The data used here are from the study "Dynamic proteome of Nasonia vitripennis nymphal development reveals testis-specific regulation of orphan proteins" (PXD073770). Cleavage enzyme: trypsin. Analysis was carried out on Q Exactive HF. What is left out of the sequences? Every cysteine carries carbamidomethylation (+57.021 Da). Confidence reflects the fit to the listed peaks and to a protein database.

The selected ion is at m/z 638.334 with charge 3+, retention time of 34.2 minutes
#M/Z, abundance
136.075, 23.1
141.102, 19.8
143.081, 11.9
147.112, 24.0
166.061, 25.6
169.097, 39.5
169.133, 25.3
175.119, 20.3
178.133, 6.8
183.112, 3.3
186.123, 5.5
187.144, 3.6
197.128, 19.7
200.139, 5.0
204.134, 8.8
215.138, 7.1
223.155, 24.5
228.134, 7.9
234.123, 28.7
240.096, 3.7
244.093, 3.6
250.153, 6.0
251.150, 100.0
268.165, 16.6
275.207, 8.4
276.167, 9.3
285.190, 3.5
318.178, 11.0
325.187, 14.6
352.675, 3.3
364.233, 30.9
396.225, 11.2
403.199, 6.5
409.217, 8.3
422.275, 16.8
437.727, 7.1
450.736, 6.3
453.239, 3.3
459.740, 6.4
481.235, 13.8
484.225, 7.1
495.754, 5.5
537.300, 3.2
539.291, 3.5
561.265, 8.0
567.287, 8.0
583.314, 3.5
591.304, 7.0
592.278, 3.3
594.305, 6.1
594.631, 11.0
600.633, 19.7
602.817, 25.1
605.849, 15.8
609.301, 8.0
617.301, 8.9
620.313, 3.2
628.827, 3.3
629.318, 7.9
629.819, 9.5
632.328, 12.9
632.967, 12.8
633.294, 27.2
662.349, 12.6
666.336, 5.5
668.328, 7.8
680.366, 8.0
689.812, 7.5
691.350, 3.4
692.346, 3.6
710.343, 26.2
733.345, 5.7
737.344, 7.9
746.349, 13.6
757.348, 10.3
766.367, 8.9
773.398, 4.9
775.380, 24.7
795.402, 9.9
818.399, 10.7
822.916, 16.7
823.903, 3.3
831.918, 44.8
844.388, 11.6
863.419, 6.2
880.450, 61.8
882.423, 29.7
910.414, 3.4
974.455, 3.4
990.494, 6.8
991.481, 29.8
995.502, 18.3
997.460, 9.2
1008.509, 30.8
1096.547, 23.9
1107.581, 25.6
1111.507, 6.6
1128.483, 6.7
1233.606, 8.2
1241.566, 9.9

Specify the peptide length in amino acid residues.
Peptide length = 17 residues.

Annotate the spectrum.
  147.112 y1+
  223.155 a2+
  251.150 b2+
  275.207 y2+
  364.233 b3+
  409.217 b8++
  422.275 y3+
  450.736 b9-H2O++
  459.740 b9++
  537.300 y4+
  600.633 y16+++
  617.301 y10++
  632.328 prec-H2O+++
  666.336 y5+
  680.366 b7+
  737.344 b14-H2O++
  746.349 b14++
  766.367 y14-H2O++
  775.380 y14++
  822.916 y15-H2O++
  831.918 y15++
  882.423 y7+
  995.502 y8+
  1096.547 y9+
  1233.606 y10+

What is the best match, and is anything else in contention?
LHLGSTAHTLSEEDFKK 90%
Probable second peptide in the scan: APVQGLTQYNGK (2+, m/z 638.34): b2+ 169.097, y2+ 204.134, b3+ 268.165, y3+ 318.178, b4+ 396.225, y4+ 481.235, y5+ 609.301, y6+ 710.343, y8+ 880.450, y9+ 1008.509, y10+ 1107.581